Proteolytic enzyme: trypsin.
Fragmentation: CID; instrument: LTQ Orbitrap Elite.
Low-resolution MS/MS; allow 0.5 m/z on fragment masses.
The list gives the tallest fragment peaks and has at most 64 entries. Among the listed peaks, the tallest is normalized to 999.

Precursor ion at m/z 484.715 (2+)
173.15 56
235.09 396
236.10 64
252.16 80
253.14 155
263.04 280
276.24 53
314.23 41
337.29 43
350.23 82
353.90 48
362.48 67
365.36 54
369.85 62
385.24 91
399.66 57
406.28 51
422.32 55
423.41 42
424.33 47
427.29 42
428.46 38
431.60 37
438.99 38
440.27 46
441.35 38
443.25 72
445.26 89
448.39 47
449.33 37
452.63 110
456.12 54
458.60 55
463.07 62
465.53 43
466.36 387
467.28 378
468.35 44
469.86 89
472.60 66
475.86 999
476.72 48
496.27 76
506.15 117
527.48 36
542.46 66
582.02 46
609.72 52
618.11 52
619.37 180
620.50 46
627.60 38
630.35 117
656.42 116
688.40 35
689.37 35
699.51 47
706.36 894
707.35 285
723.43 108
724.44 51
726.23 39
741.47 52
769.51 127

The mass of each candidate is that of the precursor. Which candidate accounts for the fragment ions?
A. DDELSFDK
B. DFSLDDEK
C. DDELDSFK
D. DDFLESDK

Option B, DFSLDDEK. Matched b and y ions per candidate: 5 for A, 10 for B, 4 for C and 4 for D.

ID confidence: highly likely
What each peak is:
276.24 → y2+ +EK
506.15 → y4+ +DD
619.37 → y5+ +L
706.36 → y6+ +S
263.04 → b2+ +DF
350.23 → b3+ +S
688.40 → y6-H2O+
445.26 → b4-H2O+
235.09 → a2+
475.86 → precursor-H2O++
620.50 → y5+ isotope
707.35 → y6+ isotope